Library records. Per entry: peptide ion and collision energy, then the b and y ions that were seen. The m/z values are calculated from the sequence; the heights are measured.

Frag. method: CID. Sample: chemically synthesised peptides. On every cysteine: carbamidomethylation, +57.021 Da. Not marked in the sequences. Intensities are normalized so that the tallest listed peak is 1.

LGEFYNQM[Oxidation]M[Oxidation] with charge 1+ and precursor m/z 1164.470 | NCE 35
441.147 [0.362] "y3", 447.224 [0.058] "b4"
555.190 [1.000] "y4", 610.287 [0.116] "b5"
718.253 [0.667] "y5", 724.330 [0.319] "b6"
852.389 [0.942] "b7", 865.322 [0.681] "y6"
994.365 [0.174] "y7", 999.424 [0.913] "b8"
1051.386 [0.116] "y8"

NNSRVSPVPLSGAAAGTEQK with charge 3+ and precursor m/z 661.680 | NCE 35
275.171 [0.020] "y2", 378.193 [0.020] "b7++"
404.214 [0.080] "y3", 416.712 [0.030] "y9++"
427.728 [0.080] "b8++", 460.228 [0.030] "y10++"
472.226 [0.010] "b4", 476.254 [0.070] "b9++"
505.262 [0.170] "y4", 516.770 [0.020] "y11++"
532.796 [0.160] "b10++", 562.283 [0.630] "y5"
565.296 [0.480] "y12++", 571.295 [0.030] "b5"
576.312 [0.250] "b11++", 604.823 [0.140] "b12++"
614.830 [0.020] "y13++", 633.320 [0.280] "y6"
640.341 [0.400] "b13++", 675.860 [0.420] "b14++"
704.357 [0.140] "y7", 706.873 [0.020] "y15++"
711.378 [1.000] "b15++", 739.889 [0.300] "b16++"
755.379 [0.020] "b7", 756.407 [0.090] "y16++"
775.394 [0.060] "y8", 790.413 [0.190] "b17++"
832.416 [0.160] "y9", 834.457 [0.030] "y17++"
854.448 [0.440] "b8", 877.973 [0.050] "y18++"
919.448 [0.350] "y10", 1064.585 [0.020] "b10"
1129.585 [0.050] "y12"

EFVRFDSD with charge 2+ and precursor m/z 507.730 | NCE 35
221.077 [0.765] "y2", 277.118 [0.118] "b2"
320.140 [0.059] "y5++", 336.104 [0.147] "y3"
340.182 [0.029] "b5++", 369.674 [0.088] "y6++"
376.187 [0.147] "b3", 397.695 [0.147] "b6++"
441.211 [1.000] "b7++", 443.209 [0.382] "y7++"
483.172 [0.647] "y4", 532.288 [0.147] "b4"
639.273 [0.912] "y5", 679.356 [0.088] "b5"
738.342 [0.294] "y6", 794.383 [0.206] "b6"
881.415 [0.147] "b7", 885.410 [0.059] "y7"

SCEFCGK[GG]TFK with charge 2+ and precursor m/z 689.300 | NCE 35
248.070 [0.300] "b2", 294.181 [0.120] "y2"
377.113 [0.370] "b3", 395.229 [0.340] "y3"
427.713 [0.020] "y6++", 501.247 [0.020] "y7++"
524.181 [0.210] "b4", 542.713 [0.020] "b8++"
565.769 [0.100] "y8++", 616.247 [0.010] "b9++"
637.367 [0.230] "y4", 645.784 [0.210] "y9++"
694.388 [0.190] "y5", 741.233 [0.030] "b6"
854.419 [1.000] "y6", 983.371 [0.310] "b7"
1001.487 [0.900] "y7", 1084.419 [0.100] "b8"
1130.530 [0.710] "y8", 1231.487 [0.180] "b9"

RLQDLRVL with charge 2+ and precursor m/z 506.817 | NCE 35
231.170 [0.010] "y2", 270.192 [0.070] "b2"
387.271 [0.100] "y3", 391.735 [0.140] "b6++"
398.251 [0.050] "b3", 441.269 [0.190] "b7++"
500.355 [1.000] "y4", 513.278 [0.970] "b4"
615.382 [0.010] "y5", 626.362 [0.020] "b5"
743.441 [0.020] "y6", 856.525 [0.020] "y7"

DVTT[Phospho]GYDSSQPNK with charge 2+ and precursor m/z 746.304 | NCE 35
215.103 [0.020] "b2", 261.156 [0.040] "y2"
316.150 [0.040] "b3", 358.208 [0.920] "y3"
469.714 [0.070] "y8++", 486.267 [0.090] "y4"
497.164 [0.030] "b4", 554.186 [0.030] "b5"
573.299 [0.190] "y5", 588.732 [0.030] "y10++"
639.256 [0.660] "y11++", 660.331 [0.290] "y6"
688.790 [1.000] "y12++", 717.249 [0.280] "b6"
775.358 [0.840] "y7", 832.276 [0.130] "b7"
919.308 [0.120] "b8", 938.421 [0.120] "y8"
995.443 [0.220] "y9", 1006.340 [0.040] "b9"
1134.399 [0.420] "b10", 1176.457 [0.090] "y10"
1231.451 [0.010] "b11", 1277.505 [0.070] "y11"
1345.494 [0.040] "b12"

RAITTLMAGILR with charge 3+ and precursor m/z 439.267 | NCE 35
175.119 [0.040] "y1", 201.147 [0.030] "y3++"
221.642 [0.020] "b4++", 228.146 [0.010] "b2"
229.658 [0.030] "y4++", 265.176 [0.070] "y5++"
272.166 [0.010] "b5++", 288.203 [0.060] "y2"
328.708 [0.080] "b6++", 330.697 [0.190] "y6++"
341.230 [0.010] "b3", 387.239 [0.050] "y7++"
394.228 [0.350] "b7++", 401.287 [0.160] "y3"
429.747 [1.000] "b8++", 458.309 [0.720] "y4"
488.286 [0.020] "y9++", 514.800 [0.100] "b10++"
529.346 [0.330] "y5", 543.325 [0.090] "b5"
544.828 [0.210] "y10++", 571.342 [0.080] "b11++"
580.347 [0.010] "y11++", 656.409 [0.250] "b6"
660.386 [0.140] "y6", 787.449 [0.090] "b7"
915.508 [0.010] "b9"

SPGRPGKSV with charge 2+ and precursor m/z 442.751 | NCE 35
185.092 [0.070] "b2", 205.118 [0.370] "y2"
340.696 [0.620] "b7++", 350.709 [0.270] "y7++"
384.212 [1.000] "b8++", 390.235 [0.130] "y4"
398.215 [0.480] "b4", 399.235 [0.870] "y8++"
487.287 [0.310] "y5", 495.267 [0.020] "b5"
552.289 [0.040] "b6", 643.389 [0.030] "y6"
680.384 [0.670] "b7", 700.410 [0.330] "y7"
767.416 [0.030] "b8"

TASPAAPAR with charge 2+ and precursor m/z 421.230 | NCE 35
173.092 [0.140] "b2", 175.119 [0.070] "y1"
243.145 [0.010] "y5++", 260.124 [0.250] "b3"
291.672 [0.640] "y6++", 335.188 [1.000] "y7++"
343.209 [0.140] "y3", 357.177 [0.020] "b4"
370.706 [0.050] "y8++", 414.246 [0.920] "y4"
428.214 [0.020] "b5", 485.283 [0.050] "y5"
499.251 [0.090] "b6", 582.336 [0.560] "y6"
667.341 [0.010] "b8", 669.368 [0.300] "y7"

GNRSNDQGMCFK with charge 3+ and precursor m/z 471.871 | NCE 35
147.113 [0.030] "y1", 227.610 [0.020] "y3++"
265.128 [0.020] "b5++", 293.130 [0.030] "y4++"
294.181 [0.070] "y2", 321.641 [0.050] "y5++"
322.641 [0.250] "b6++", 328.173 [0.050] "b3"
385.670 [0.140] "y6++", 386.670 [0.290] "b7++"
415.205 [0.100] "b4", 443.183 [0.170] "y7++"
454.212 [0.570] "y3", 480.701 [0.020] "b9++"
500.205 [0.010] "y8++", 529.248 [0.150] "b5"
543.721 [0.050] "y9++", 560.717 [0.030] "b10++"
585.252 [0.810] "y4", 621.771 [0.040] "y10++"
634.251 [0.030] "b11++", 642.274 [1.000] "y5"
644.275 [0.240] "b6", 678.793 [0.010] "y11++"
770.332 [0.090] "y6", 772.333 [0.040] "b7"
829.355 [0.010] "b8", 885.359 [0.010] "y7"

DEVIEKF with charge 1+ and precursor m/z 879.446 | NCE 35
423.224 [0.240] "y3", 457.229 [0.350] "b4"
586.272 [0.010] "b5", 635.376 [0.080] "y5"
714.367 [1.000] "b6", 764.419 [0.150] "y6"

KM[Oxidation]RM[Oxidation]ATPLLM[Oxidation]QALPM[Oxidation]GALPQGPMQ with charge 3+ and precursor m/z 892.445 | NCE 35
375.170 [0.030] "y3", 432.239 [0.080] "b3"
481.252 [0.010] "b8++", 537.794 [0.020] "b9++"
579.274 [0.010] "b4", 611.311 [0.030] "b10++"
657.302 [0.410] "y6", 675.341 [0.030] "b11++"
710.859 [0.100] "b12++", 751.359 [0.030] "b6"
767.401 [0.510] "b13++", 770.387 [0.060] "y7"
815.927 [0.020] "b14++", 848.412 [0.020] "b7"
953.474 [0.110] "b17++", 1010.017 [1.000] "b18++"
1058.543 [0.030] "b19++", 1074.580 [0.010] "b9"
1122.572 [0.350] "b20++", 1142.533 [0.350] "y11"
1151.083 [0.250] "b21++", 1199.609 [0.030] "b22++"
1255.617 [0.040] "y12", 1265.130 [0.270] "b23++"
1454.713 [0.010] "y14"

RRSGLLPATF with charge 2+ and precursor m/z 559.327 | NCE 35
166.086 [0.100] "y1", 267.134 [0.500] "y2"
285.677 [0.067] "b5++", 313.210 [0.133] "b2"
338.171 [0.033] "y3", 342.219 [0.233] "b6++"
390.746 [0.333] "b7++", 400.242 [0.033] "b3"
426.264 [0.700] "b8++", 435.224 [0.933] "y4"
476.788 [1.000] "b9++", 481.277 [0.033] "y9++"
548.308 [0.167] "y5", 570.347 [0.067] "b5"
683.431 [0.633] "b6", 851.521 [0.100] "b8"
952.569 [0.067] "b9"

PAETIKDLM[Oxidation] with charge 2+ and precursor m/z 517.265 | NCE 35
166.053 [0.299] "y1", 169.097 [0.356] "b2"
279.137 [0.172] "y2", 298.140 [0.391] "b3"
368.699 [0.011] "y6++", 378.200 [0.046] "b7++"
394.164 [0.080] "y3", 399.187 [0.218] "b4"
433.220 [0.046] "y7++", 434.742 [0.161] "b8++"
468.739 [0.023] "y8++", 522.259 [0.195] "y4"
635.343 [0.437] "y5", 640.366 [0.069] "b6"
736.391 [0.782] "y6", 755.393 [0.161] "b7"
865.434 [1.000] "y7", 868.477 [0.483] "b8"
936.471 [0.379] "y8"